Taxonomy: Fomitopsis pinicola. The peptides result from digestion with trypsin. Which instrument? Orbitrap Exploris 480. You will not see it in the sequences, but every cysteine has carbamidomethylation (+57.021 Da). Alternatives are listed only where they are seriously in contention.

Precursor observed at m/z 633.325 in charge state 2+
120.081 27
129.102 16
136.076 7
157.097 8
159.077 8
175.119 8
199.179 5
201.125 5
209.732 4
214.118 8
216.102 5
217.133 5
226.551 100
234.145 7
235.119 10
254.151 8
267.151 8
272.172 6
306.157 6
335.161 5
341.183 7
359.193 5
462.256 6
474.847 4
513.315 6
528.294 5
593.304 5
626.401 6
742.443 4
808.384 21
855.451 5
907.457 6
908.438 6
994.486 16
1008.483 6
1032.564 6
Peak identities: 808.38 y7, 994.49 y9, 129.10 y1-H2O, 254.15 b3-H2O, 159.08 b2, 234.15 y2, 341.18 b4-H2O, 907.46 y8, 462.26 y4, 359.19 b4, 593.30 y5
Proposed peptide: GTLSVSQMLDSK
Conf.: near certain
Other candidates: n/a
Mods: none
Elemental formula: C52H92N14O20S
Share of listed intensity explained: 29%
Bonds covered: 7 of 11
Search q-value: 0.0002